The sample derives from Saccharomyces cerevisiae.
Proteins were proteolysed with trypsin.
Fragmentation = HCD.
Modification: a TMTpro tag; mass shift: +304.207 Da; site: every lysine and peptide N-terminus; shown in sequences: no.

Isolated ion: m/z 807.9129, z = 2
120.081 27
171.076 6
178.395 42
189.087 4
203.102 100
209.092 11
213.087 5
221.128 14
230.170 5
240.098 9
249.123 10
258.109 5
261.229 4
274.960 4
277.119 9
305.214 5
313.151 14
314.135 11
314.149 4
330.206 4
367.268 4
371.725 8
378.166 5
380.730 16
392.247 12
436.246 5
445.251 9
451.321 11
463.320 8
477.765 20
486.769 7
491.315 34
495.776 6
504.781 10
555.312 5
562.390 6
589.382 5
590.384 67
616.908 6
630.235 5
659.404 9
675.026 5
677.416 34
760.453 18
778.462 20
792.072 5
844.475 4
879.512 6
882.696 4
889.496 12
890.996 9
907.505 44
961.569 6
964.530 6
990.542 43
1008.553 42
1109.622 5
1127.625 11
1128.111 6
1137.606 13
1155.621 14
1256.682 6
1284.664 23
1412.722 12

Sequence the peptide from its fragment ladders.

The precursor is at m/z 807.9129, its charge is 2+, and its neutral mass is 1613.811 Da.

Start at 1.007 (a proton) and follow the b series from the N-terminus:
b1 392.247: +391.240 = S with the terminal +304.21
b2 491.315: +99.068 = V
b3 590.384: +99.069 = V
b4 677.416: +87.032 = S
b5 778.462: +101.046 = T
b6 907.505: +129.043 = E
b7 1008.553: +101.048 = T
b8 1155.621: +147.068 = F
b9 1284.664: +129.043 = E
b10 1412.722: +128.058 = Q
Going from the last b ion to the whole peptide (MH+ minus water): 184.09 = tentatively P + S, order unknown

These steps get as far as SVVSTETFEQ{184.09}, leaving the gaps open.

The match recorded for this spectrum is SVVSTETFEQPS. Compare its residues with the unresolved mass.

Gap 184.09 -> PS (184.085)
The peptide's calculated mass is 1613.811 Da.

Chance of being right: 99%
Fragment ions:
203.10,y2
590.38,b3
907.51,b6
990.54,b7-H2O
1008.55,b7
491.32,b2
677.42,b4
120.08,imm(F)
1284.66,b9
778.46,b5
760.45,b5-H2O
1155.62,b8
221.13,int TF-CO
313.15,y3-H2O
1137.61,b8-H2O
889.50,b6-H2O
392.25,b1
1412.72,b10
314.14,y3-NH3
1127.63,a8
249.12,int TF
240.10,int EQ-H2O
659.40,b4-H2O
277.12,int FE
463.32,a2
879.51,a6
171.08,int ST-H2O
562.39,a3
258.11,int EQ
305.21,tag ion
378.17,int ETF
189.09,int ST